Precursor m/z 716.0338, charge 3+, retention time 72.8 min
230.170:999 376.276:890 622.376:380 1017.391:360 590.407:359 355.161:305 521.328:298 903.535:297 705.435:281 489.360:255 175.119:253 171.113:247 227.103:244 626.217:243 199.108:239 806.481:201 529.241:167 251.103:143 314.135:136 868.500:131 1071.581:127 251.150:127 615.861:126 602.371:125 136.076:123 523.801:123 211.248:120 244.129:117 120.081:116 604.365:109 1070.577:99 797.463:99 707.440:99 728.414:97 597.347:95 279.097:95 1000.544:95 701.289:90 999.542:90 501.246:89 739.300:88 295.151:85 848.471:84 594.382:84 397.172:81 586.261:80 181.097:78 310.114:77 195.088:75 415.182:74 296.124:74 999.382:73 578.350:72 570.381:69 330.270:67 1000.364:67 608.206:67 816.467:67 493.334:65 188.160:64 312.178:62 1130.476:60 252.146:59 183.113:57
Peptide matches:
#1 DYLHGDNSDIIPTDTIK(+229.16), 99%
Modified residues: a TMT 6/10/11-plex tag on K17 | Elemental formula: C91[13C]4H149N22[15N]O33 | Explained intensity: 48% | Cleavages seen: 12 of 16 | Protein: Uricase (Uox, P25688) | Location: 56-72 | Residues whose order the peaks leave open: D1-Y2, L3-H4, N7-D9
Peak identities:
- imm Y, 136.076
- cleaved tag, 230.170
- a2, 251.103
- b2, 279.097
- internal PTD-H2O, 296.124
- internal HGD, 310.114
- internal PTD, 314.135
- y1, 376.276
- internal PTDT, 415.182
- y2, 489.360
- a4, 501.246
- b4, 529.241
- b5, 586.261
- y3, 590.407
- b6, 701.289
- y4, 705.435
- y5, 806.481
- y6, 903.535
- b9-H2O, 999.382
- b9-NH3, 1000.364
- b9, 1017.391
- b10, 1130.476

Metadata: organism=Mus musculus. Sample conditions: material: liver. Proteolytic enzyme: trypsin. Data were collected on Q Exactive HF.